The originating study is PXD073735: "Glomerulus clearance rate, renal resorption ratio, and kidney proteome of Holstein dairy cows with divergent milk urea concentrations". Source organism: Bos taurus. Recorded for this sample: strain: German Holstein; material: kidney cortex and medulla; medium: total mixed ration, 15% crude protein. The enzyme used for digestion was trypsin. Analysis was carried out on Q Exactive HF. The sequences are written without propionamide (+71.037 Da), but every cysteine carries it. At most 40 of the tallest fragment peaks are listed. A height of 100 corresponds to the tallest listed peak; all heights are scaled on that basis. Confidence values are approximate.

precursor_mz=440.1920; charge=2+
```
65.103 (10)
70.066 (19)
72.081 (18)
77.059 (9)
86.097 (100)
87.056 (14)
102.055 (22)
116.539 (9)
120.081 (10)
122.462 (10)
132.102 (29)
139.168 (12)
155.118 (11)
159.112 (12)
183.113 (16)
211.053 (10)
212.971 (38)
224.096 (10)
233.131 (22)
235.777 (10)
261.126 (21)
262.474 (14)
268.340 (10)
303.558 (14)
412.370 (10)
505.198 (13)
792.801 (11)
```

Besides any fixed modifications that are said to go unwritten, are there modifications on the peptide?
Yes, it carries oxidation on M1.

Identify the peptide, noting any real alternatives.
M[Oxidation]LDEENI - good, 95%

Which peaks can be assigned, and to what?
86.097 -> imm. L/I; 87.056 -> imm. N; 102.055 -> imm. E; 132.102 -> y1; 233.131 -> a2; 261.126 -> b2; 505.198 -> b4

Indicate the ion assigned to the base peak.
At m/z 86.097: imm. L/I, corresponding to the immonium ion of leucine or isoleucine.

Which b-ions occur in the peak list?
b2 and b4.

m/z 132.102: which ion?
m/z 132.102 represents y1, namely the last residue (I), charge 1+.

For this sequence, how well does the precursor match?
That is an error of +0.3 ppm, since the calculated m/z is 440.1919.